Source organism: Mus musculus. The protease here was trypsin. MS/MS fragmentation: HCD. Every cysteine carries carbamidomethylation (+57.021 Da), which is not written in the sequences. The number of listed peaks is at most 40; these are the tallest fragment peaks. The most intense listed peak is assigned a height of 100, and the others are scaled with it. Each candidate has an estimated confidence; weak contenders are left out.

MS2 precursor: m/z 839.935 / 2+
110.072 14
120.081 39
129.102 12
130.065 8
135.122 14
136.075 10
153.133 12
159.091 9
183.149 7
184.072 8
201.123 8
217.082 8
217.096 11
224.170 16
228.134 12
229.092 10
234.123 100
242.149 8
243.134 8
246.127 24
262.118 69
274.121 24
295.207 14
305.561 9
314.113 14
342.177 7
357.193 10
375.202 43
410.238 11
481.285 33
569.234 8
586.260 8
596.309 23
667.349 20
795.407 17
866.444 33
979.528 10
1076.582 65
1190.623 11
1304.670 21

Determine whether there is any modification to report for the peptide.
Yes, this peptide has a heavy SILAC label on K15.

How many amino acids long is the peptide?
The peptide has 15 residues.

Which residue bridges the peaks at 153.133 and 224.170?
That is a gap of 71.037, so it matches alanine (A) (residue mass 71.037).

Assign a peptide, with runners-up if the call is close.
NFINNPLAQADWAAK(+6)
Confidence: confident

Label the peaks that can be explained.
120.081 → imm F
135.122 → y1-H2O
153.133 → y1
159.091 → imm W
224.170 → y2
228.134 → int IN
229.092 → int NN
234.123 → a2
262.118 → b2
295.207 → y3
342.177 → int INN
357.193 → b3-H2O
375.202 → b3
410.238 → int PLAQ
481.285 → y4
586.260 → b5-NH3
596.309 → y5
667.349 → y6
795.407 → y7
866.444 → y8
979.528 → y9
1076.582 → y10
1190.623 → y11
1304.670 → y12

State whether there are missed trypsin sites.
None were missed.

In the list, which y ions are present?
y1, y2, y3, y4, y5, y6, y7, y8, y9, y10, y11 and y12.